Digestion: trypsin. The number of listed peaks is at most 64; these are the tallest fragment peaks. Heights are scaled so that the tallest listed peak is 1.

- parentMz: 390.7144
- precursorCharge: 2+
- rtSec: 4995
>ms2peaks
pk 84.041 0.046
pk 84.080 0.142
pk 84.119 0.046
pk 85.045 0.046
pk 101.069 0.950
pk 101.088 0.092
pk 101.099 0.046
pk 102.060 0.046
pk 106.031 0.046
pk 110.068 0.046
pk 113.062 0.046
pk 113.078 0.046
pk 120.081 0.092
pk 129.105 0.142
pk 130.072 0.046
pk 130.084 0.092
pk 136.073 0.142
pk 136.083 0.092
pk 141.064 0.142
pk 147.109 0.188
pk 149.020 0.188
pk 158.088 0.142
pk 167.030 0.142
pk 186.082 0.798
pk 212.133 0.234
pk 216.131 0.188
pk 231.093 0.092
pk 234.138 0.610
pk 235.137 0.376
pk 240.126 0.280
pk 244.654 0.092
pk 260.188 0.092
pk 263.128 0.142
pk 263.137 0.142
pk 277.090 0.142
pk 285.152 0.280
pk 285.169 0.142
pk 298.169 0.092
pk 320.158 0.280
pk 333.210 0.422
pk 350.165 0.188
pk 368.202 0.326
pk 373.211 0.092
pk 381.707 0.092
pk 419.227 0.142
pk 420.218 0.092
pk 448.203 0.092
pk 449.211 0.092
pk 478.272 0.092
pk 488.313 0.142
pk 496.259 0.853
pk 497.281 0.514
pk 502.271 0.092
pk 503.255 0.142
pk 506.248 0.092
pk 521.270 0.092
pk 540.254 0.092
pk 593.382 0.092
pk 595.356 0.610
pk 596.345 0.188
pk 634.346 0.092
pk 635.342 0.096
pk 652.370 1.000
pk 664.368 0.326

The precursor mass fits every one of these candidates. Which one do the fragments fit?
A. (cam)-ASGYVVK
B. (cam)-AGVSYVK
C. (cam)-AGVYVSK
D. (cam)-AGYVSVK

(C)

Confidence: very likely, 85%
Peak assignments: 147.109 y1+ | 234.138 y2+ | 333.210 y3+ | 496.259 y4+ | 595.356 y5+ | 298.169 y5++ | 652.370 y6+ | 186.082 b2+ | 285.152 b3+ | 448.203 b4+ | 130.084 y1-NH3+ | 216.131 y2-H2O+ | 478.272 y4-H2O+ | 240.126 y4-NH3++ | 634.346 y6-H2O+ | 635.342 y6-NH3+ | 101.069 a1+ | 158.088 a2+ | 420.218 a4+ | 381.707 parent-H2O++ | 235.137 int. VY-CO | 263.128 int. VY | 320.158 int. GVY | 350.165 int. YVS | 84.080 immonium K-NH3 | 136.073 immonium Y